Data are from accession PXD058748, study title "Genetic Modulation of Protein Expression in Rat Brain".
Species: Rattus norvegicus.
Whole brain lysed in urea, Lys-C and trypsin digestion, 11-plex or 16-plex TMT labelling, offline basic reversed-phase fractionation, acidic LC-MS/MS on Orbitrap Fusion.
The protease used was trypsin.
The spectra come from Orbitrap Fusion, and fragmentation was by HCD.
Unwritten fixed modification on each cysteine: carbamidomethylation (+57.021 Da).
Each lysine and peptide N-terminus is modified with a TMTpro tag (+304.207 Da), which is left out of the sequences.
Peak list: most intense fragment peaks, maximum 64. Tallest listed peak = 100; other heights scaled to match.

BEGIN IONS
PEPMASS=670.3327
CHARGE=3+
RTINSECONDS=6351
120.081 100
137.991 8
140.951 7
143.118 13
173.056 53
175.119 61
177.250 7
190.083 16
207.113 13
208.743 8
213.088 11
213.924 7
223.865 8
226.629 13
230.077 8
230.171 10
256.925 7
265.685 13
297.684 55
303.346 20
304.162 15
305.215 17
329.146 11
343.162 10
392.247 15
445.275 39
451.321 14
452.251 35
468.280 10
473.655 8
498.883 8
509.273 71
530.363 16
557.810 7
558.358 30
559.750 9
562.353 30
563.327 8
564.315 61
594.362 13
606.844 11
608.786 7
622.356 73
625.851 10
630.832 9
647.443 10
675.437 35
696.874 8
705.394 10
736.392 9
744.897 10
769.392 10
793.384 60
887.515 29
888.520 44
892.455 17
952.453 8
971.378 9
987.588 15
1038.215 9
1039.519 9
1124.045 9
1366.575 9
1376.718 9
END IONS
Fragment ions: 120.081 -> imm(F), 622.356 -> b3, 509.273 -> b2, 175.119 -> y1, 564.315 -> y4, 793.384 -> y6, 445.275 -> b2-CH4SO, 452.251 -> b1, 558.358 -> b3-CH4SO, 892.455 -> y7, 305.215 -> intact tag, 304.162 -> y2, 594.362 -> a3, 329.146 -> internal-VND, 769.392 -> b4, 705.394 -> b4-CH4SO, 343.162 -> internal-NDI, 1039.519 -> y8, 952.453 -> b6-H2O, 230.077 -> internal-ND
Top hit: M(ox)GIM(ox)NSFVNDIFER, probability 0.99
Modifications: oxidation on M1 and oxidation on M4
Formula: C81[13C]7H138N20[15N]2O27S2
Calculated mass: 2007.9719 Da
Precursor error: +2.2 ppm
Explained intensity: 51%
Backbone bonds with an ion: 10 of 13
Neutral mass: 2007.976 Da
Order not shown by the fragments: N5-S6, N9-D10, I11-F12